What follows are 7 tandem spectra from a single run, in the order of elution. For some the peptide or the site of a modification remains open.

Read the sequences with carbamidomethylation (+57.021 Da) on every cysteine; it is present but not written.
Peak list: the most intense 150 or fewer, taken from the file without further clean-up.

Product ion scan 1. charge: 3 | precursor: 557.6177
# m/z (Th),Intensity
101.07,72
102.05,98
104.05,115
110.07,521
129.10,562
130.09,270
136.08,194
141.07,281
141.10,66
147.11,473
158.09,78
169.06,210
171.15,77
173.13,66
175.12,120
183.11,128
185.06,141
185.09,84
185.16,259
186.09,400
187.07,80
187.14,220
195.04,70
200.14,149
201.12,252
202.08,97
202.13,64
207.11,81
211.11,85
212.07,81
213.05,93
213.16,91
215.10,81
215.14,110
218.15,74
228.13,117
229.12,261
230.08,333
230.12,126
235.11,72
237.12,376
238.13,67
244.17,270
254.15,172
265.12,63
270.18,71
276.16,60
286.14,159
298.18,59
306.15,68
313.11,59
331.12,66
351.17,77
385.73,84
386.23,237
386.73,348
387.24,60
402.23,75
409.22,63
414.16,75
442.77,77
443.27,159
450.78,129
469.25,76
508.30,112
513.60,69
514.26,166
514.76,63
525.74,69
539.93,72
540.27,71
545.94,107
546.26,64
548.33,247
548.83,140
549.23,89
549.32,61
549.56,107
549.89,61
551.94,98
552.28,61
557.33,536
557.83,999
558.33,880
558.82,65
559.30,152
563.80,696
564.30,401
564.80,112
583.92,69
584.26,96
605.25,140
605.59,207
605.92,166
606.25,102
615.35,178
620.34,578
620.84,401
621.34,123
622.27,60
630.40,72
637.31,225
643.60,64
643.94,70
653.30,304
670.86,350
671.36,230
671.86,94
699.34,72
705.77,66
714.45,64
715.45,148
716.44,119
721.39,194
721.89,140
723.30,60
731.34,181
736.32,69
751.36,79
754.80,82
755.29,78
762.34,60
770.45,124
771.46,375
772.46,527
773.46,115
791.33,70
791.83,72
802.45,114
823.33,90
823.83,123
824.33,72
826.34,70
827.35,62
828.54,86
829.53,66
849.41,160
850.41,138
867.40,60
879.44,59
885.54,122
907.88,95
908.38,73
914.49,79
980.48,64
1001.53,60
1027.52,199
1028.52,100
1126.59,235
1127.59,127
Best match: DNTTIVN(-17.03)GAGDKQNIK [favoured]
Annotation:
ion	m/z
imm Q	101.07
y1-H2O	129.10
y1-NH3	130.09
y1	147.11
internal GAG	186.09
a2	202.08
b2-H2O	212.07
b2-NH3	213.05
b2	230.08
b3-H2O	313.11
b3	331.12
b4-H2O	414.16
y10++	514.26
y10++ iso1	514.76
prec-NH3+++	551.94
prec-NH3+++ iso1	552.28
y11++	563.80
y11++ iso1	564.30
y11++ iso2	564.80
y12++	620.34
y12++ iso1	620.84
y12++ iso2	621.34
y5	630.40
y13++	670.86
y13++ iso1	671.36
y13++ iso2	671.86
y14++	721.39
y14++ iso1	721.89
y7	802.45
y10	1027.52
y10 iso1	1028.52
y11	1126.59
y11 iso1	1127.59

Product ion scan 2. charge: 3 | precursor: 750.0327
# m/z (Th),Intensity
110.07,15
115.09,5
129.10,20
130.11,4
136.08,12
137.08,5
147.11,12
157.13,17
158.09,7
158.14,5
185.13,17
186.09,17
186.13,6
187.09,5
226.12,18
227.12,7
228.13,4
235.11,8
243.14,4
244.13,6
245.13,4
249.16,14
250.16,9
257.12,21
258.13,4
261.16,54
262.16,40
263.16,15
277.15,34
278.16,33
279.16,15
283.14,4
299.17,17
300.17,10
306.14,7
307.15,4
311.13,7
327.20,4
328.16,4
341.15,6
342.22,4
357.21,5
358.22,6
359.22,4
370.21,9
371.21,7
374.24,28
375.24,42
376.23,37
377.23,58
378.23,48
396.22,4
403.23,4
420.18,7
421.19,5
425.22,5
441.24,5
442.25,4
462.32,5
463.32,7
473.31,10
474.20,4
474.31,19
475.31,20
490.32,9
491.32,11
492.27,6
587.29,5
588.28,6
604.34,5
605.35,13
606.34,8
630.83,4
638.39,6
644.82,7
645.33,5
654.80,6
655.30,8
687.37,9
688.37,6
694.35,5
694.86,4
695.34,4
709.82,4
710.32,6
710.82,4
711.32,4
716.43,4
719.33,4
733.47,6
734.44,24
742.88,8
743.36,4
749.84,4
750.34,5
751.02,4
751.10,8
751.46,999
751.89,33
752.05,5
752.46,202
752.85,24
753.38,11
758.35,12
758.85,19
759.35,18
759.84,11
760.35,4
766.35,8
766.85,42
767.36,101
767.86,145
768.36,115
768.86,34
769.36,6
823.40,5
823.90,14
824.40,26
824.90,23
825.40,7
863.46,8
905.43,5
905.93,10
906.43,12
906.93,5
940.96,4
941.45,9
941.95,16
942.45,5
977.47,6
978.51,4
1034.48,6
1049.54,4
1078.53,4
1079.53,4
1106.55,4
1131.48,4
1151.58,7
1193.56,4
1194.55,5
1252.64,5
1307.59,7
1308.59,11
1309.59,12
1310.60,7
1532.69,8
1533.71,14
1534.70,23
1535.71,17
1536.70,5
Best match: LANAAYIPQN(+0.98)DNTNKTDQQK [outside chance] / LANAAYIPQNDNTN(+0.98)KTDQQK [outside chance] / LANAAYIPQNDN(+0.98)TNKTDQQK [outside chance]
Localization is not certain.
Annotation under the best match:
ion	m/z
y1-H2O	129.10
y1-H2O iso1	130.11
imm Y	136.08
y1	147.11
a2	157.13
a2 iso1	158.14
b2	185.13
b2 iso1	186.13
b3	299.17
a4	342.22
b4	370.21
y3	403.23
b5	441.24
y13++	766.35

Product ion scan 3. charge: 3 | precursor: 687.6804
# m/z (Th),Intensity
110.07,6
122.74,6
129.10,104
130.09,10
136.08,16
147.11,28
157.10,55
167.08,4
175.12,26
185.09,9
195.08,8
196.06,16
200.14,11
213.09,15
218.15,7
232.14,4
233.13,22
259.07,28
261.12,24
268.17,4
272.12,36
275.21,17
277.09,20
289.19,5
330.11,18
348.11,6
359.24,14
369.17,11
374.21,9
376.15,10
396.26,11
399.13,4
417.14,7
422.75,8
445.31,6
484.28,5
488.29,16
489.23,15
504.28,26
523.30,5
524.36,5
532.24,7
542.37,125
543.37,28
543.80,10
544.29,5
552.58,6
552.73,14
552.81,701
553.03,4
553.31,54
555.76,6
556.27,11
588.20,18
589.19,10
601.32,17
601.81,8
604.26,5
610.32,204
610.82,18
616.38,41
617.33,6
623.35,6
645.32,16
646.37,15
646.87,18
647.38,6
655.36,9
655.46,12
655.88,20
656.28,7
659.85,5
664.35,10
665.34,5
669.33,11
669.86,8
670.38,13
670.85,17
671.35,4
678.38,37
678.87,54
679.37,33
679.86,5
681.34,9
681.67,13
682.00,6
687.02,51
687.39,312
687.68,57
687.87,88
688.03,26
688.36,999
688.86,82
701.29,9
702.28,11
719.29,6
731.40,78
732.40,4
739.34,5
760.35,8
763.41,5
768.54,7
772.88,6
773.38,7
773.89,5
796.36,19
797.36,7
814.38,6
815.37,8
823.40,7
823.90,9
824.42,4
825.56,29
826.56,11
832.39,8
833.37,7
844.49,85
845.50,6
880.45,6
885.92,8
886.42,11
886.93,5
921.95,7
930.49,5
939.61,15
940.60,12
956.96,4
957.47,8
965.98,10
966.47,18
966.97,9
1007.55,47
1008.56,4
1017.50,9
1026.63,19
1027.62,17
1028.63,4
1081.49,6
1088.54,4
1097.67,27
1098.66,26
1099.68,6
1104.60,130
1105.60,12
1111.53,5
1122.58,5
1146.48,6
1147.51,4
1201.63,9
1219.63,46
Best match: KGDLTGALTNMRPDANDAAK selected as M+2 [outside chance] / KGDLTGALTN(+0.98)MRPDANDAAK selected as M+1 [outside chance] / KGDLTGALTNMRPDAN(+0.98)DAAK selected as M+1 [outside chance]
A deamidated peptide is hard to tell from a heavier isotope of the unmodified one.
Annotation under the best match:
ion	m/z
y1-H2O	129.10
y1-NH3	130.09
y1	147.11
y2-H2O	200.14
y2	218.15
y3	289.19
prec-NH3+++	681.34
prec-NH3+++ iso1	681.67
prec-NH3+++ iso2	682.00
y15++	772.88
y15++ iso1	773.38
y16++	823.40
y16++ iso1	823.90
b17++	885.92
b17++ iso1	886.42
b17++ iso2	886.93
b19++	956.96
y9	957.47
y19++	965.98
y10	1088.54

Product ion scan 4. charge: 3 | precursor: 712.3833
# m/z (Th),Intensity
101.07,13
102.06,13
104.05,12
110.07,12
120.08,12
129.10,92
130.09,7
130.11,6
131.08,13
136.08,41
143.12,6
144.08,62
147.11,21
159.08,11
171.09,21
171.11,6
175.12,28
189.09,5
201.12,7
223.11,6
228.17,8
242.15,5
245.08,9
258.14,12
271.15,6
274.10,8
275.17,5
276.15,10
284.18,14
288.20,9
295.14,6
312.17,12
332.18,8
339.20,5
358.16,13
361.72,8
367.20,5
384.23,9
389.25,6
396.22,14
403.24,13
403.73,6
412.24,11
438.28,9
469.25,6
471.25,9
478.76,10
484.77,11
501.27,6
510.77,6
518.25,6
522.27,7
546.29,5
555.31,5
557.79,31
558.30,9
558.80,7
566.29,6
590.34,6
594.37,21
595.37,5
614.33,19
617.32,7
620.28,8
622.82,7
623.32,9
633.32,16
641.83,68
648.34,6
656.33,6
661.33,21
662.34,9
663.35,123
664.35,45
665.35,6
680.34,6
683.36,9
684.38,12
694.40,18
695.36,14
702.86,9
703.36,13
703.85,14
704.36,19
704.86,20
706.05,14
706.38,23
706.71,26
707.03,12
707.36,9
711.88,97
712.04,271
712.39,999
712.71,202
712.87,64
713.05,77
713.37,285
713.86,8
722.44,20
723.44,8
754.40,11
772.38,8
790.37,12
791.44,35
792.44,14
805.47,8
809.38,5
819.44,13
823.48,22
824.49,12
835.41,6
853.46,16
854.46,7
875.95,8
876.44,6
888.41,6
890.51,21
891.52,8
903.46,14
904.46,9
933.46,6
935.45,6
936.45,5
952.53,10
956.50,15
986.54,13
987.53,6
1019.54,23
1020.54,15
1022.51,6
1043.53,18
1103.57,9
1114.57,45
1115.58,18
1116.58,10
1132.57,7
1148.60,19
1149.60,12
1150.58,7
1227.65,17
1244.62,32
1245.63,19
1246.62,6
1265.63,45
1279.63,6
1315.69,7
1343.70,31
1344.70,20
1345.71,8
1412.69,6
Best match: NRLPIQTYEEVKPYVER selected as M+1 [secure]
Elemental formula: C96H152N26O29
Annotation:
ion	m/z
imm Q	101.07
imm E	102.06
imm Y	136.08
y1	175.12
b2	271.15
y5++	332.18
internal PIQ	339.20
internal EEV	358.16
b6++	361.72
b3	384.23
y6++	396.22
b7-NH3++	403.73
b7++	412.24
b8-H2O++	484.77
y8-H2O++	501.27
y4	566.29
b5	594.37
b5 iso1	595.37
b10++	622.82
b10++ iso1	623.32
y10++	656.33
y5	663.35
y5 iso1	664.35
y5 iso2	665.35
prec-H2O+++	706.05
prec-NH3+++	706.38
prec-NH3+++ iso1	706.71
prec+++	712.04
y6	791.44
y6 iso1	792.44
b7-H2O	805.47
b7	823.48
y14++	875.95
y7	890.51
y7 iso1	891.52
b8	986.54
y8	1019.54
y8 iso1	1020.54
y9	1148.60
y9 iso1	1149.60
b10	1244.62
b10 iso1	1245.63
b10 iso2	1246.62
b11	1343.70
b11 iso1	1344.70
b11 iso2	1345.71
y11	1412.69

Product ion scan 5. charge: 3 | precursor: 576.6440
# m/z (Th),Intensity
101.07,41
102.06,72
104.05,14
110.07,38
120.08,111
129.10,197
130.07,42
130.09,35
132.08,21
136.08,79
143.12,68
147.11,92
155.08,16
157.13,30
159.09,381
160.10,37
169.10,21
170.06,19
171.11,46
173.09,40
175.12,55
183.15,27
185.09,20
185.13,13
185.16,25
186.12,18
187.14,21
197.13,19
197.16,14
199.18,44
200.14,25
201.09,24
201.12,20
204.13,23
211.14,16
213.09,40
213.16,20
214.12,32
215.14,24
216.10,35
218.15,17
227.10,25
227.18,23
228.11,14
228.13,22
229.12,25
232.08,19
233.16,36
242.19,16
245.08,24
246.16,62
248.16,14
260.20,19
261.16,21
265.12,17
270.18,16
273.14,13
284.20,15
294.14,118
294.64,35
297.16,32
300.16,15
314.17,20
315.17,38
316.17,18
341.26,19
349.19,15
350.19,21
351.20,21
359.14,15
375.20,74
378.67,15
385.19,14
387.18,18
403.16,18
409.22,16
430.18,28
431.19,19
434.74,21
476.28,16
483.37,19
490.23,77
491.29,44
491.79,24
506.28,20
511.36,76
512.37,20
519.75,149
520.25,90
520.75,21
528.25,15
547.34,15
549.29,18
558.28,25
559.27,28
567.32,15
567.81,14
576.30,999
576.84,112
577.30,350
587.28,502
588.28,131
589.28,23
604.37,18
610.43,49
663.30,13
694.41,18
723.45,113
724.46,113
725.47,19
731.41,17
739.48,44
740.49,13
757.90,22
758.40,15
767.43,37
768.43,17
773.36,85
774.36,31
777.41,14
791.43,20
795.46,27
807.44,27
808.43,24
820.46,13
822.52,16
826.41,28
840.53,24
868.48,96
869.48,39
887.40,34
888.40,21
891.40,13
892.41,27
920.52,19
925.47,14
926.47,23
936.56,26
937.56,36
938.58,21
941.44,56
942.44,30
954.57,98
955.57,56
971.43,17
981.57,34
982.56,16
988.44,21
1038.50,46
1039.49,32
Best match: KIVGIVETNWPDEAR selected as M+1 [probable] / KIIGVVETNWPDEAR selected as M+1 [outside chance]
More than one peptide fits the precursor and some of the fragments.
Elemental formula: C77H123N21O24
Annotation under the best match:
ion	m/z
imm E	102.06
imm W	159.09
imm W iso1	160.10
y1	175.12
b2	242.19
y2	246.16
internal IVG	270.18
y5++	294.14
y5++ iso1	294.64
b3	341.26
y3	375.20
y6-NH3++	378.67
y6++	387.18
a5	483.37
y4	490.23
b5	511.36
b5 iso1	512.37
y5	587.28
y5 iso1	588.28
y5 iso2	589.28
b6	610.43
b7	739.48
y6	773.36
y6 iso1	774.36
b8	840.53
y7	887.40
y7 iso1	888.40
b9-H2O	936.56
b9-H2O iso1	937.56
b9	954.57
b9 iso1	955.57
y8-NH3	971.43
y8	988.44

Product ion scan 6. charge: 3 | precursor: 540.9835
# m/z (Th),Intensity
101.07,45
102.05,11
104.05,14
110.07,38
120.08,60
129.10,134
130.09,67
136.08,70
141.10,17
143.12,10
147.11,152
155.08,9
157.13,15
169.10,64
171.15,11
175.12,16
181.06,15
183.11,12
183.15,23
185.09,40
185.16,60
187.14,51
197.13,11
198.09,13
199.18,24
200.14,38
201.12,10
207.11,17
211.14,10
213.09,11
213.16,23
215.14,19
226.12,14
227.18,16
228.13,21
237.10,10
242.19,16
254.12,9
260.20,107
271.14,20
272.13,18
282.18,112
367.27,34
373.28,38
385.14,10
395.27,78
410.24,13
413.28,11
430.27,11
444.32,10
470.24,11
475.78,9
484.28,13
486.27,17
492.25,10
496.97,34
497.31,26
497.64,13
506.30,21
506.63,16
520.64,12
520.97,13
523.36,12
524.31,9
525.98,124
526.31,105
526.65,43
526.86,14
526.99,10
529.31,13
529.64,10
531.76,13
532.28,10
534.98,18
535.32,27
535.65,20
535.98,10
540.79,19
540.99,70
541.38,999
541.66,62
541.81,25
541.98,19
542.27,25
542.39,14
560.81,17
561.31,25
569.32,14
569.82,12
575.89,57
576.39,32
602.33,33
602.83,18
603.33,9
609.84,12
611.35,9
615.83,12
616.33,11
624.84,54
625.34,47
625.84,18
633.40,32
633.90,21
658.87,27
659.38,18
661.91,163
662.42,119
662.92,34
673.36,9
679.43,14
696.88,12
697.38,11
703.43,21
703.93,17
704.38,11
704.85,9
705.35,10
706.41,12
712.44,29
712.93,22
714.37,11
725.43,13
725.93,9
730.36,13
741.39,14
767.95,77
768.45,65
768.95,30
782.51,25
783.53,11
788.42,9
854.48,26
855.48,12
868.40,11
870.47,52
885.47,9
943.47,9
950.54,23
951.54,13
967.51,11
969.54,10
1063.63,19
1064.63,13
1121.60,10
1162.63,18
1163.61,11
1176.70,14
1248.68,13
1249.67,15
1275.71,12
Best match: NT(-18.01)TGDVLRPALQIIK [favoured] / NTT(-18.01)GDVLRPALQIIK [outside chance]
Localization is not certain.
Annotation under the best match:
ion	m/z
imm Q	101.07
y1-H2O	129.10
y1-NH3	130.09
y1	147.11
b2-NH3	181.06
y3++	187.14
b2	198.09
y2-H2O	242.19
y2	260.20
a3	271.14
internal GDV	272.13
internal PAL	282.18
y3	373.28
internal PALQ	410.24
prec-H2O+++	534.98
prec-NH3+++	535.32
prec-NH3+++ iso1	535.65
prec-NH3+++ iso2	535.98
prec+++	540.99
b11++	560.81
y10++	575.89
y10++ iso1	576.39
b12-H2O++	615.83
b12-H2O++ iso1	616.33
b12++	624.84
b12++ iso1	625.34
b12++ iso2	625.84
y11++	633.40
y12++	661.91
y12++ iso1	662.42
y12++ iso2	662.92
y13-H2O++	703.43
y13-H2O++ iso1	703.93
y13++	712.44
y13++ iso1	712.93
y7	782.51
b12	1248.68

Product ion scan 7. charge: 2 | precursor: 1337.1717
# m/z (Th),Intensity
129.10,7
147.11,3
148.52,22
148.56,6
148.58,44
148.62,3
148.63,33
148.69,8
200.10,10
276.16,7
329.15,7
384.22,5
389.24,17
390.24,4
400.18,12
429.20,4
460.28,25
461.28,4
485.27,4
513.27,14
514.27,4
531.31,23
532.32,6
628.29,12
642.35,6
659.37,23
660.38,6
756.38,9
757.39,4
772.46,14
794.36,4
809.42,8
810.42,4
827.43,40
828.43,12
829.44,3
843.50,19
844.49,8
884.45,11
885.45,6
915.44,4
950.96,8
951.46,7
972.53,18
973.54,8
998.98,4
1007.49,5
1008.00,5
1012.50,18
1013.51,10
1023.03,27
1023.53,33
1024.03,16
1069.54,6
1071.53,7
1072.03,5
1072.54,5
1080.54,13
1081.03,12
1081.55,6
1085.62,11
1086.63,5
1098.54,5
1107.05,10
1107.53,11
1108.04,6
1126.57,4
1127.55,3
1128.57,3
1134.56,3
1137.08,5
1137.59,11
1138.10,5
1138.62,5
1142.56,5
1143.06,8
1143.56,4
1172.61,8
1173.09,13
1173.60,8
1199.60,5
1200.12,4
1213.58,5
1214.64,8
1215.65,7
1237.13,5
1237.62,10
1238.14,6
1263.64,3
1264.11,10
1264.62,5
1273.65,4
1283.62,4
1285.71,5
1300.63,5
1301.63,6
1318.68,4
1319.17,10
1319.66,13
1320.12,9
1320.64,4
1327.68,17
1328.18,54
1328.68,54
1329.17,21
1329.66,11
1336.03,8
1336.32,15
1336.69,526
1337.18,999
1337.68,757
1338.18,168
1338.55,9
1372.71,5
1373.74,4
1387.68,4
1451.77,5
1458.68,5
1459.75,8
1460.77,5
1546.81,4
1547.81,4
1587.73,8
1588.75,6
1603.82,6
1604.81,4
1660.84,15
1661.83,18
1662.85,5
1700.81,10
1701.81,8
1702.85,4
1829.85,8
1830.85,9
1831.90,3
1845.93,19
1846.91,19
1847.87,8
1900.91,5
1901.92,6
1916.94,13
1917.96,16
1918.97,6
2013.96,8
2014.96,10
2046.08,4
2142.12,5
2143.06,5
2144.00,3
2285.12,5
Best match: AQEALDKAGQGGSSSAEIEALQAALEK selected as M+1 [secure]
Elemental formula: C111H186N32O44
Annotation:
ion	m/z
y1-H2O	129.10
y1	147.11
b2	200.10
y2	276.16
b3	329.15
internal ALQA	384.22
y3	389.24
y3 iso1	390.24
b4	400.18
internal EALD	429.20
y4	460.28
y4 iso1	461.28
a5	485.27
b5	513.27
b5 iso1	514.27
y5	531.31
y5 iso1	532.32
b6	628.29
y6-NH3	642.35
y6	659.37
y6 iso1	660.38
b7	756.38
b7 iso1	757.39
y7	772.46
b17++	794.36
b8-H2O	809.42
b8-H2O iso1	810.42
b8	827.43
b8 iso1	828.43
y8	843.50
b9	884.45
b9 iso1	885.45
b19++	915.44
b20++	950.96
b20++ iso1	951.46
y9	972.53
y9 iso1	973.54
b21-NH3++	998.98
b21++	1007.49
b21++ iso1	1008.00
b10	1012.50
b10 iso1	1013.51
y21++	1023.03
y21++ iso1	1023.53
y21++ iso2	1024.03
b11	1069.54
b22++	1071.53
b22++ iso1	1072.03
y22++	1080.54
y22++ iso1	1081.03
y10	1085.62
y10 iso1	1086.63
b23-NH3++	1098.54
b23++	1107.05
b12	1126.57
y23-NH3++	1128.57
y23++	1137.08
y23++ iso1	1137.59
b24++	1142.56
b24++ iso1	1143.06
b24++ iso2	1143.56
y24++	1172.61
b13	1213.58
y25++	1237.13
b26++	1263.64
y12	1285.71
b14	1300.63
b14 iso1	1301.63
prec-H2O++	1327.68
prec-NH3++	1328.18
prec-NH3++ iso1	1328.68
prec-NH3++ iso2	1329.17
prec-NH3++ iso3	1329.66
y13	1372.71
b16	1458.68
y14	1459.75
y14 iso1	1460.77
y15	1546.81
y15 iso1	1547.81
b17	1587.73
y16	1603.82
y17	1660.84
b18	1700.81
b18 iso1	1701.81
b19	1829.85
b19 iso1	1830.85
y19	1845.93
b20	1900.91
b20 iso1	1901.92
y20	1916.94
y20 iso1	1917.96
y20 iso2	1918.97
b21	2013.96
b21 iso1	2014.96
y22-NH3	2143.06

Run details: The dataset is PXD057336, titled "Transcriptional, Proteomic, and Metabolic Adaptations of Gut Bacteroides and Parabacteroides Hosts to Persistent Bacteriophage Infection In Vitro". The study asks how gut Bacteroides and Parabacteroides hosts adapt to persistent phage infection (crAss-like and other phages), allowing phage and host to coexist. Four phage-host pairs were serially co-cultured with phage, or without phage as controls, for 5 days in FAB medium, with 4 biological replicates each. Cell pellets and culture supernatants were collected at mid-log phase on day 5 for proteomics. Proteins were cut into peptides with trypsin. The spectra come from Orbitrap Exploris 480, and fragmentation was by HCD.